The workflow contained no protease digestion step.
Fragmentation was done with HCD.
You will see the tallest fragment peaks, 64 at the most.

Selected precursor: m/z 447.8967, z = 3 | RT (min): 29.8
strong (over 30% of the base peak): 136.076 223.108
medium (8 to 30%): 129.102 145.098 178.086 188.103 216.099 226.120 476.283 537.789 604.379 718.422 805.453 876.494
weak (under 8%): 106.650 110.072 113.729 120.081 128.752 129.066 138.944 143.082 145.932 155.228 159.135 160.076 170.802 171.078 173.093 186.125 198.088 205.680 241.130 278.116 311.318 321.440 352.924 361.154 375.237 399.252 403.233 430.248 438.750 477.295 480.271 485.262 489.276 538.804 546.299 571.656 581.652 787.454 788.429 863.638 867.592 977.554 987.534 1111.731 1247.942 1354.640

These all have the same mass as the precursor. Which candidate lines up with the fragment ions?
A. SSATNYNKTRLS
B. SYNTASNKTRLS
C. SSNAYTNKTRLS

Option B, SYNTASNKTRLS.

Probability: 0.99
Peak identities:
a2: 223.11
imm(Y): 136.08
y7: 805.45
y8: 876.49
y4: 476.28
NT-CO internal: 188.10
y6: 718.42
NT internal: 216.10
y5: 604.38
y10-NH3++: 537.79
TA-CO internal: 145.10
NT-H2O internal: 198.09
TA internal: 173.09
y8++: 438.75
y9++: 489.28
y7++: 403.23
YN internal: 278.12
y3: 375.24
y9: 977.55
y9-H2O++: 480.27
y10++: 546.30
y7-H2O: 787.45
y7-NH3: 788.43